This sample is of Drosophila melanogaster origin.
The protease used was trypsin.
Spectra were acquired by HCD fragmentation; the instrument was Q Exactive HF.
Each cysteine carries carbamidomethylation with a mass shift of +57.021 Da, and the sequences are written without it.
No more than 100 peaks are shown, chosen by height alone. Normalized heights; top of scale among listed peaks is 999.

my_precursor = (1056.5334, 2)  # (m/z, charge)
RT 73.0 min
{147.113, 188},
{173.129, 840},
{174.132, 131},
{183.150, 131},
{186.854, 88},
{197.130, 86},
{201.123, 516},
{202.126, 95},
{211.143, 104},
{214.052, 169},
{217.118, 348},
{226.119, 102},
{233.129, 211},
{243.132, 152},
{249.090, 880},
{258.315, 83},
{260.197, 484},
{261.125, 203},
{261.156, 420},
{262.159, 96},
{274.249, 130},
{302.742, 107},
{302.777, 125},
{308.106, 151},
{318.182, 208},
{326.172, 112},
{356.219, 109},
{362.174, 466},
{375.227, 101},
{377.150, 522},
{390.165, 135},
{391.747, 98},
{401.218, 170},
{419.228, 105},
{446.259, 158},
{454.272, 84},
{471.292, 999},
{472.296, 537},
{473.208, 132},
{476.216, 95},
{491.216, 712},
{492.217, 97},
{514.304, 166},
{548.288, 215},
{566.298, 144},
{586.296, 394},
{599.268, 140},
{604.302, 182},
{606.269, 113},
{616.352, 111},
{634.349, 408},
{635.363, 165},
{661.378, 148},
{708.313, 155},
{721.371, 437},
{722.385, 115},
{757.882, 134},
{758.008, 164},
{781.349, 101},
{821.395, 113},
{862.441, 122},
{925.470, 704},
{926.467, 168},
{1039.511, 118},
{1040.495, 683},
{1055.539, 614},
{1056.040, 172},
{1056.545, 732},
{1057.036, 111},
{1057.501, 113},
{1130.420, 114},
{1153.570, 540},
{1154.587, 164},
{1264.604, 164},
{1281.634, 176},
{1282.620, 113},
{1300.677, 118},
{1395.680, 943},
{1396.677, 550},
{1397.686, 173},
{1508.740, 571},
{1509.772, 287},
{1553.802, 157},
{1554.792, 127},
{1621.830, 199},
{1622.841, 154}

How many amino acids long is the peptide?
Peptide length = 19 residues.

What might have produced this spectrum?
TM(ox)LELLNQLDGFSSTADIK (very strong)

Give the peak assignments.
147.11 (y1); 243.13 (internal-LE); 249.09 (b2); 260.20 (y2); 261.13 (internal-M(ox)L); 356.22 (internal-LEL); 362.17 (b3); 375.23 (y3); 446.26 (y4); 473.21 (b4-H2O); 491.22 (b4); 492.22 (b4 M+1); 586.30 (b5-H2O); 604.30 (b5); 634.35 (y6); 721.37 (y7); 925.47 (y9); 926.47 (y9 M+1); 1040.50 (y10); 1153.57 (y11); 1264.60 (y12-NH3); 1281.63 (y12); 1395.68 (y13); 1396.68 (y13 M+1); 1397.69 (y13 M+2); 1508.74 (y14); 1621.83 (y15); 1622.84 (y15 M+1)

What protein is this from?
26S proteasome regulatory complex subunit p50 (Rpt5, Q9V3V6), residues 298 to 316.

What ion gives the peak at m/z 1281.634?
The ion y12 accounts for m/z 1281.634: the last 12 residues (QLDGFSSTADIK), charge 1+.